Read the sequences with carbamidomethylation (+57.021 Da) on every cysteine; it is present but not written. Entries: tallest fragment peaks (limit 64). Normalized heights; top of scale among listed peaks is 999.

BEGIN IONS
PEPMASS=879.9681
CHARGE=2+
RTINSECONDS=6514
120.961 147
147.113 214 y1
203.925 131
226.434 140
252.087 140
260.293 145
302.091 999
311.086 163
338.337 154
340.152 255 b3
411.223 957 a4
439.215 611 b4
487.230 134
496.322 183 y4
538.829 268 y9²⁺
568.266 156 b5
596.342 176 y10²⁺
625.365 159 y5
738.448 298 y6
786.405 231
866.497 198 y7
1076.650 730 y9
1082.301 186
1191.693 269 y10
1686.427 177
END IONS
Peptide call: (-17.03)-QLDVEDPLQIEHLVK (99%)
Modified residues: cyclisation to pyroglutamate on the N-terminus
Chemical formula: C79H127N19O26
Calculated monoisotopic mass: 1757.9200 Da
Precursor error: +1.0 ppm
Explained intensity: 62%
Protein match: Short-chain dehydrogenase (BSQ49_07770, A0A3Q8CA16)
Position in protein: 68-82
Organism: Liquorilactobacillus hordei
Measured neutral mass: 1757.922 Da

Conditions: Cultures TCA-precipitated, acetone washed, urea lysis with glass-bead disruption, DTT reduction, chloroacetamide alkylation, trypsin digestion, C18 desalting; nanoLC C18 120 min gradient on Q Exactive HF, data-dependent HCD, label-free. Sample details: organism: Liquorilactobacillus hordei; strain: TMW 1.1822; material: whole culture cells; treatment: none (single culture); time: 10 hour; medium: water kefir medium. The sample was digested using trypsin. Instrument: Q Exactive HF, HCD.